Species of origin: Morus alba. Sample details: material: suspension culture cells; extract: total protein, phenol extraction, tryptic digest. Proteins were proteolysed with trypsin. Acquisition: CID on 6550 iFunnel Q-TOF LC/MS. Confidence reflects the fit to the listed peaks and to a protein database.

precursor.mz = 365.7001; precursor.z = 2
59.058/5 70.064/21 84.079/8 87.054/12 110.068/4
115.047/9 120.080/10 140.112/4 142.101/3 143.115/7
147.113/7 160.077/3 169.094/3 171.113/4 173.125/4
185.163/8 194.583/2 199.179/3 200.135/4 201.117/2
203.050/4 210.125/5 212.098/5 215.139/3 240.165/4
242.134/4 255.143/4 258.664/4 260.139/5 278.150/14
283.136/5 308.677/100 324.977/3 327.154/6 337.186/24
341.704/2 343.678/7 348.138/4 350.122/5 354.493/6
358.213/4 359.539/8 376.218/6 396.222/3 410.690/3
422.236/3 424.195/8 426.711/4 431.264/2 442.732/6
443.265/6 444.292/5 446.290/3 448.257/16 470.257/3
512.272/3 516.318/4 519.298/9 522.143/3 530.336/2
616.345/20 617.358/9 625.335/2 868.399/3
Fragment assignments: 147.113 [y1+]; 278.150 [y2+]; 448.257 [y4+]; 519.298 [y5+]; 616.345 [y6+]; 308.677 [y6++]; 337.186 [y7++]; 283.136 [b4+]; 87.054 [a2+]; 255.143 [a4+]; 171.113 [internal-GI]; 70.064 [immonium P]; 84.079 [immonium K-NH3]
Interpretation: GGPAGIMK
Probability: 99%
Mods: none | Molecular formula: C31H55N9O9S | Theoretical neutral mass: 729.3843 Da | Precursor error: +1.8 ppm | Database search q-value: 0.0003 | Observed mass: 729.386 Da | Stretches of unproven order: G5-I6